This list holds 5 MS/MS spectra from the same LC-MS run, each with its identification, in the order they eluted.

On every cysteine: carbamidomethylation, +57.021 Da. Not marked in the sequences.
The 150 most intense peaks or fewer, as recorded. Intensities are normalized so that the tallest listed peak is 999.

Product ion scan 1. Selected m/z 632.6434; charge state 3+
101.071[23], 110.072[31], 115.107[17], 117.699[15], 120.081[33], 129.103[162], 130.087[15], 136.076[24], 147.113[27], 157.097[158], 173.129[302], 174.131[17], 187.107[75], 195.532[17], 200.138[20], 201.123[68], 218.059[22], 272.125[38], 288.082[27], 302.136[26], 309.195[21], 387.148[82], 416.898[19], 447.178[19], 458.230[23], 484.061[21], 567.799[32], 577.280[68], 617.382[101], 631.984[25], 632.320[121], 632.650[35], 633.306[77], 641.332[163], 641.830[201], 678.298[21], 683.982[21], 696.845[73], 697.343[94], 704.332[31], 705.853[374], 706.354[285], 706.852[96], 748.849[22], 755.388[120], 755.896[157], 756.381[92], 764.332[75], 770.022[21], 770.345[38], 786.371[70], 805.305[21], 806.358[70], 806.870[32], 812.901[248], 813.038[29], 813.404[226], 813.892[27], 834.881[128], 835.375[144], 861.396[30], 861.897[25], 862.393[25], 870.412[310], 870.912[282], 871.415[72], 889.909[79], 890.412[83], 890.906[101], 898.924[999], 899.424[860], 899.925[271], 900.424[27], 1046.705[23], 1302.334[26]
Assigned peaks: 147.113 is y_1; 617.382 is y_5; 309.195 is y_5(2+); 567.799 is y_10(2+); 641.332 is y_11(2+); 705.853 is y_12(2+); 755.388 is y_13(2+); 812.901 is y_14(2+); 870.412 is y_15(2+); 898.924 is y_16(2+); 157.097 is b_2; 272.125 is b_3; 387.148 is b_4; 130.087 is y_1-NH3; 187.107 is y_2-NH3; 696.845 is y_12-H2O(2+); 697.343 is y_12-NH3(2+); 129.103 is a_2; 288.082 is internal GDD; 120.081 is immonium F; 641.830 is y_11(2+) isotope; 706.354 is y_12(2+) isotope; 706.852 is y_12(2+) 2nd isotope; 755.896 is y_13(2+) isotope; 813.404 is y_14(2+) isotope; 870.912 is y_15(2+) isotope; 871.415 is y_15(2+) 2nd isotope; 899.424 is y_16(2+) isotope; 899.925 is y_16(2+) 2nd isotope; 900.424 is y_16(2+) 3rd isotope
Call: VGDDVEFEVSSDRRTGK
Est. probability: 99%
Next best: nothing close
PTMs: none | Source protein: Cold shock domain-containing protein E1 (CSDE1, O75534)

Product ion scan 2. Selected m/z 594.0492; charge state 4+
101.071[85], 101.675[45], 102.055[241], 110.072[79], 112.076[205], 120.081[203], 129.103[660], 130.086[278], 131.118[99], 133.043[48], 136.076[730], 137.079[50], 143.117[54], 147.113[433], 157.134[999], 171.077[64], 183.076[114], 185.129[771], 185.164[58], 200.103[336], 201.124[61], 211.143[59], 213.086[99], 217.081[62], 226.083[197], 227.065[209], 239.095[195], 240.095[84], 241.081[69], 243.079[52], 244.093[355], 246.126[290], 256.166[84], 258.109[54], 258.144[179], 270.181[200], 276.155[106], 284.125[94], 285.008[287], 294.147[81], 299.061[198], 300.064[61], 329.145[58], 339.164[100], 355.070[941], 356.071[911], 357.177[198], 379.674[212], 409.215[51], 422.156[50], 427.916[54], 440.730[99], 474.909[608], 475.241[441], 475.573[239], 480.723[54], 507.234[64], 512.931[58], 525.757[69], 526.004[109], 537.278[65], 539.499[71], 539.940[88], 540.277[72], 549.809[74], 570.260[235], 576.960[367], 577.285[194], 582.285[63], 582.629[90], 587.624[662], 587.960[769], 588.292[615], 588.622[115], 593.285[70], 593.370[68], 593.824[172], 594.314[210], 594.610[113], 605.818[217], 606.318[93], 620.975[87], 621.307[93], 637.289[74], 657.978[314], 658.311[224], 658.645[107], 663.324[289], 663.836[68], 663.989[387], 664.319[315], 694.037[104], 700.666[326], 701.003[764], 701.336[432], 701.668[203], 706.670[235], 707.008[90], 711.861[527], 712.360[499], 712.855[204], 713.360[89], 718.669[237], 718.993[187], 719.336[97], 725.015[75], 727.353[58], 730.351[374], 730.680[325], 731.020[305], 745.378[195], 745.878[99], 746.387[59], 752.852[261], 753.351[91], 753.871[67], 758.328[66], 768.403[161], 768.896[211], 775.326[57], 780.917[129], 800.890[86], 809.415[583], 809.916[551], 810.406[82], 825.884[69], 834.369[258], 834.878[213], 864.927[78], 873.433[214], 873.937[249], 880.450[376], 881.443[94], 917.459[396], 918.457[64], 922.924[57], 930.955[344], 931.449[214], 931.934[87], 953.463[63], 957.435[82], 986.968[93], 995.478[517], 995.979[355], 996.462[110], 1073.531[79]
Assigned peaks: 147.113 is y_1; 276.155 is y_2; 745.378 is y_13(2+); 780.917 is y_14(2+); 809.415 is y_15(2+); 539.940 is y_15(3+); 873.433 is y_16(2+); 582.629 is y_16(3+); 930.955 is y_17(2+); 620.975 is y_17(3+); 995.478 is y_18(2+); 663.989 is y_18(3+); 706.670 is y_19(3+); 730.351 is y_20(3+); 185.129 is b_2; 256.166 is b_3; 129.103 is y_1-H2O; 130.086 is y_1-NH3; 258.144 is y_2-H2O; 800.890 is y_15-NH3(2+); 864.927 is y_16-NH3(2+); 986.968 is y_18-NH3(2+); 157.134 is a_2; 258.109 is internal AGE; 329.145 is internal AQE; 357.177 is internal AGEV; 101.071 is immonium Q; 102.055 is immonium E; 540.277 is y_15(3+) isotope; 621.307 is y_17(3+) isotope; 664.319 is y_18(3+) isotope; 707.008 is y_19(3+) isotope; 730.680 is y_20(3+) isotope; 731.020 is y_20(3+) 2nd isotope; 745.878 is y_13(2+) isotope; 809.916 is y_15(2+) isotope; 873.937 is y_16(2+) isotope; 931.449 is y_17(2+) isotope; 995.979 is y_18(2+) isotope
Call: ALAQEDQGAGEVERTSRAVEEK
Est. probability: 90%
Next best: nothing close
PTMs: none | Source protein: Spectrin beta chain, non-erythrocytic 2 (SPTBN2, O15020)

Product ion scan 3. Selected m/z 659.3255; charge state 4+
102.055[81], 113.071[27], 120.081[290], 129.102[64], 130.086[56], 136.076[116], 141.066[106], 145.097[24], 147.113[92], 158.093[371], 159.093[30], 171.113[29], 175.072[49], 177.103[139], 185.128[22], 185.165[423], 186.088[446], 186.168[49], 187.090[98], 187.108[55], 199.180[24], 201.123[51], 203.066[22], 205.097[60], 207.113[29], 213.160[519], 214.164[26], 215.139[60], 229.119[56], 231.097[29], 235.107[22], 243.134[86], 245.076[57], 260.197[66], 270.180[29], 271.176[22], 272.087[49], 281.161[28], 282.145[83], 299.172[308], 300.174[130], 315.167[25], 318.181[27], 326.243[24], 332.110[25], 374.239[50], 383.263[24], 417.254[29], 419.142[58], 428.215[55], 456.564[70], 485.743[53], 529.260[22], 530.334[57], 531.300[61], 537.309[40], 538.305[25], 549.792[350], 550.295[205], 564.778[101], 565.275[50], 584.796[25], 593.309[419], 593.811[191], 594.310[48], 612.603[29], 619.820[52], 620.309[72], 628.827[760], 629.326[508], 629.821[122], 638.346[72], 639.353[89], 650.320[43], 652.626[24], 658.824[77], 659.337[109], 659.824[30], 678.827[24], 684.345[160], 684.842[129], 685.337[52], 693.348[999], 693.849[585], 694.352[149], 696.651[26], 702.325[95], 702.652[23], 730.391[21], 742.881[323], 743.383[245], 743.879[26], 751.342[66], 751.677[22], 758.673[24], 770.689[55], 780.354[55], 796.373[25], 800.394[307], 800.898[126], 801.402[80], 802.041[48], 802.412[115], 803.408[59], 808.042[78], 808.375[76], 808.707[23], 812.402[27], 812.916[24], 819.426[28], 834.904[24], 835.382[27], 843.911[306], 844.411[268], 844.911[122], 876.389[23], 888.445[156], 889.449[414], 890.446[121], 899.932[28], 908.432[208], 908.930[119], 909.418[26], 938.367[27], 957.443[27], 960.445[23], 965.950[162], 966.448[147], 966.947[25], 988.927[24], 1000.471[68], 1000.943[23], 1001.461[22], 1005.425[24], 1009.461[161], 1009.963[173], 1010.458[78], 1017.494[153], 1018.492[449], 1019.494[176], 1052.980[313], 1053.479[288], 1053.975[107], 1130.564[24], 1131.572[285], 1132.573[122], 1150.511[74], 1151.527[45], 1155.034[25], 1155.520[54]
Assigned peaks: 147.113 is y_1; 417.254 is y_4; 531.300 is y_6; 730.391 is y_8; 549.792 is y_11(2+); 593.309 is y_12(2+); 628.827 is y_13(2+); 693.348 is y_14(2+); 742.881 is y_15(2+); 800.394 is y_16(2+); 843.911 is y_17(2+); 908.432 is y_18(2+); 965.950 is y_19(2+); 1009.461 is y_20(2+); 1052.980 is y_21(2+); 702.325 is y_21(3+); 751.342 is y_22(3+); 1155.034 is y_23(2+); 808.042 is y_24(3+); 213.160 is b_2; 326.243 is b_3; 383.263 is b_4; 530.334 is b_5; 819.426 is b_8; 129.102 is y_1-H2O; 130.086 is y_1-NH3; 584.796 is y_12-NH3(2+); 619.820 is y_13-H2O(2+); 620.309 is y_13-NH3(2+); 684.345 is y_14-H2O(2+); 834.904 is y_17-H2O(2+); 957.443 is y_19-NH3(2+); 1000.943 is y_20-NH3(2+); 1017.494 is b_10-H2O; 185.165 is a_2; 171.113 is internal LG; 175.072 is internal SS; 177.103 is internal GF-CO; 186.088 is internal AGG; 201.123 is internal VE-CO; 203.066 is internal SD; 205.097 is internal GF; 207.113 is internal FS-CO; 229.119 is internal VE; 235.107 is internal FS; 245.076 is internal DE; 318.181 is internal LGF; 332.110 is internal SDE; 419.142 is internal SSDE; 102.055 is immonium E; 120.081 is immonium F; 186.168 is a_2 isotope; 187.090 is internal AGG isotope; 214.164 is b_2 isotope; 550.295 is y_11(2+) isotope; 593.811 is y_12(2+) isotope; 594.310 is y_12(2+) 2nd isotope; 629.326 is y_13(2+) isotope; 684.842 is y_14-H2O(2+) isotope; 685.337 is y_14-H2O(2+) 2nd isotope; 693.849 is y_14(2+) isotope; 694.352 is y_14(2+) 2nd isotope; 743.383 is y_15(2+) isotope; 743.879 is y_15(2+) 2nd isotope; 751.677 is y_22(3+) isotope; 800.898 is y_16(2+) isotope; 801.402 is y_16(2+) 2nd isotope; 808.375 is y_24(3+) isotope; 808.707 is y_24(3+) 2nd isotope; 844.411 is y_17(2+) isotope; 844.911 is y_17(2+) 2nd isotope; 908.930 is y_18(2+) isotope; 966.448 is y_19(2+) isotope; 966.947 is y_19(2+) 2nd isotope; 1009.963 is y_20(2+) isotope; 1010.458 is y_20(2+) 2nd isotope; 1053.479 is y_21(2+) isotope; 1053.975 is y_21(2+) 2nd isotope
Call: VLLGFSSDESDVEASPRDQAGGGGRK
Est. probability: 99%
Next best: nothing close
PTMs: none | Source protein: Inner nuclear membrane protein Man1 (LEMD3, Q9Y2U8)

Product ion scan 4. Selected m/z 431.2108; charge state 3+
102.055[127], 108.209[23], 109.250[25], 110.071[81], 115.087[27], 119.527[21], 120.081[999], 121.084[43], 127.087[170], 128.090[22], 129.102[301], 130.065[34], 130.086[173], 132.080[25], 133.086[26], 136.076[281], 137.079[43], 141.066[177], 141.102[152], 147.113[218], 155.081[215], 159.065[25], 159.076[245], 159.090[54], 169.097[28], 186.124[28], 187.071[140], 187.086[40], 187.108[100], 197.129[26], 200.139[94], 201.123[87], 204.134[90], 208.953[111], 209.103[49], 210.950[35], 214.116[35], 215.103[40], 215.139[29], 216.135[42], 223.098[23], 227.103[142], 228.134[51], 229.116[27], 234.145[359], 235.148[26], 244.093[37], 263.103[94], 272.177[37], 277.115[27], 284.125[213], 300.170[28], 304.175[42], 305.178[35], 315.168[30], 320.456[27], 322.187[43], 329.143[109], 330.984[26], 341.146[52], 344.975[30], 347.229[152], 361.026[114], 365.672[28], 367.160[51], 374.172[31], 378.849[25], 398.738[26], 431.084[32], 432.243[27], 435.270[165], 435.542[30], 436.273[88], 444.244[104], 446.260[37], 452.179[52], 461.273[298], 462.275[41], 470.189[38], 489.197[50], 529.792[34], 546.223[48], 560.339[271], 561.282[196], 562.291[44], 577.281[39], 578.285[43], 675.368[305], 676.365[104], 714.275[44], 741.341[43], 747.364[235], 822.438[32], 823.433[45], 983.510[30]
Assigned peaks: 147.113 is y_1; 234.145 is y_2; 347.229 is y_3; 461.273 is y_4; 560.339 is y_5; 675.368 is y_6; 822.438 is y_7; 187.071 is b_2; 244.093 is b_3; 341.146 is b_4; 470.189 is b_5; 129.102 is y_1-H2O; 130.086 is y_1-NH3; 216.135 is y_2-H2O; 444.244 is y_4-NH3; 452.179 is b_5-H2O; 714.275 is b_7-H2O; 159.076 is a_2; 127.087 is internal GP-CO; 155.081 is internal GP; 187.108 is internal DV-CO; 200.139 is internal NL-CO; 201.123 is internal LS; 215.103 is internal DV; 227.103 is internal PE; 228.134 is internal NL; 263.103 is internal FD; 284.125 is internal EGP; 315.168 is internal NLS; 374.172 is internal PEF; 489.197 is internal PEFD; 102.055 is immonium E; 120.081 is immonium F; 121.084 is immonium F isotope; 128.090 is internal GP-CO isotope; 235.148 is y_2 isotope; 462.275 is y_4 isotope; 676.365 is y_6 isotope
Call: GEGPEFDVNLSK
Est. probability: 99%
Next best: nothing close
PTMs: none | Source protein: Neuroblast differentiation-associated protein AHNAK (AHNAK, Q09666)

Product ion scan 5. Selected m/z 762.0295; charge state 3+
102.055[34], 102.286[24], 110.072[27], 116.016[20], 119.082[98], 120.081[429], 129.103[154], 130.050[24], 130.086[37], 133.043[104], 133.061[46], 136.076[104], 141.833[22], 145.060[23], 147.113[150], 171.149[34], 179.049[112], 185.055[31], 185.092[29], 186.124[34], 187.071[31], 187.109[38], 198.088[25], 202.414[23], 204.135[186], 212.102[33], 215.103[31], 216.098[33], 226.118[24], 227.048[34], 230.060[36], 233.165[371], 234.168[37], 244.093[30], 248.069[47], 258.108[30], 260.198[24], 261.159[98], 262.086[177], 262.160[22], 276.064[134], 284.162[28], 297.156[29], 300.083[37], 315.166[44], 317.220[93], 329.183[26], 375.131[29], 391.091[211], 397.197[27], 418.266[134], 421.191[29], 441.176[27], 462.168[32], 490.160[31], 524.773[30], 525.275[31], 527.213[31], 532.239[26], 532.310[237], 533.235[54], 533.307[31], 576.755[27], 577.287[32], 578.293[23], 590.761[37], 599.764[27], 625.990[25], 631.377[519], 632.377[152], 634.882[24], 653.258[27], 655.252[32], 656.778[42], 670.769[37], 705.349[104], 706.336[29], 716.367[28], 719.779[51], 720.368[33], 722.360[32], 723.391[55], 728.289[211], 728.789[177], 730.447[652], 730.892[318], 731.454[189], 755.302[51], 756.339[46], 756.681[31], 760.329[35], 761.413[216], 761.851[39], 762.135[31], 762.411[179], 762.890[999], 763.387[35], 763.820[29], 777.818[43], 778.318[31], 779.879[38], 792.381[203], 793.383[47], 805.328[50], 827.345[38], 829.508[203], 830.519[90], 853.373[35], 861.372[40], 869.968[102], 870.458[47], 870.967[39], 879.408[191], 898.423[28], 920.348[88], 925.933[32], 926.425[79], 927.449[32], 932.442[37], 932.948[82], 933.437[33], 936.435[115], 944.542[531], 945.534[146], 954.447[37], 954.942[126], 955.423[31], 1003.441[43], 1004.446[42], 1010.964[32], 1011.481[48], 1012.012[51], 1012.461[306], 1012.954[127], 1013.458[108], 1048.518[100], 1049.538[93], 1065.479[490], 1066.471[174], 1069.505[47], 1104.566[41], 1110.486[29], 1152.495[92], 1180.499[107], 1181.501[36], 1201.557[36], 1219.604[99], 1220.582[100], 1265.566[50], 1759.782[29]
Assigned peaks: 147.113 is y_1; 204.135 is y_2; 317.220 is y_3; 418.266 is y_4; 532.310 is y_5; 631.377 is y_6; 730.447 is y_7; 829.508 is y_8; 944.542 is y_9; 1104.566 is y_10; 1219.604 is y_11; 932.442 is y_17(2+); 1012.461 is y_18(2+); 261.159 is b_2; 421.191 is b_3; 577.287 is b_4; 705.349 is b_5; 792.381 is b_6; 879.408 is b_7; 936.435 is b_8; 1065.479 is b_9; 533.235 is b_9(2+); 1180.499 is b_10; 590.761 is b_10(2+); 670.769 is b_11(2+); 728.289 is b_12(2+); 777.818 is b_13(2+); 827.345 is b_14(2+); 1069.505 is b_19(2+); 129.103 is y_1-H2O; 130.086 is y_1-NH3; 186.124 is y_2-H2O; 187.109 is y_2-NH3; 1003.441 is y_18-H2O(2+); 719.779 is b_12-NH3(2+); 233.165 is a_2; 756.339 is prec-NH3(3+); 145.060 is internal SG; 187.071 is internal GE; 198.088 is internal QS-H2O; 215.103 is internal DV; 216.098 is internal QS; 248.069 is internal N[+0.9840]C-CO; 276.064 is internal N[+0.9840]C; 297.156 is internal VNT-H2O; 315.166 is internal VNT; 329.183 is internal NTL; 375.131 is internal CDV; 391.091 is internal N[+0.9840]CD; 490.160 is internal N[+0.9840]CDV; 102.055 is immonium E; 120.081 is immonium F; 133.043 is immonium C(cam); 234.168 is a_2 isotope; 262.160 is b_2 isotope; 578.293 is b_4 isotope; 632.377 is y_6 isotope; 728.789 is b_12(2+) isotope; 731.454 is y_7 isotope; 778.318 is b_13(2+) isotope; 793.383 is b_6 isotope; 932.948 is y_17(2+) isotope; 1181.501 is b_10 isotope
Call: FLCRQSSGEN[+0.9840]CDVVVNTLGK
Est. probability: 99%
Next best: nothing close
PTMs: deamidation on N10 | Source protein: Polymeric immunoglobulin receptor (PIGR, P01833)

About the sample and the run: The sample was taken from Homo sapiens. Experimental condition: material: colorectal tissue, microdissected cells (FFPE); clinical group: normal mucosa. The protein sample was treated with trypsin for digestion. Fragmentation mode: HCD.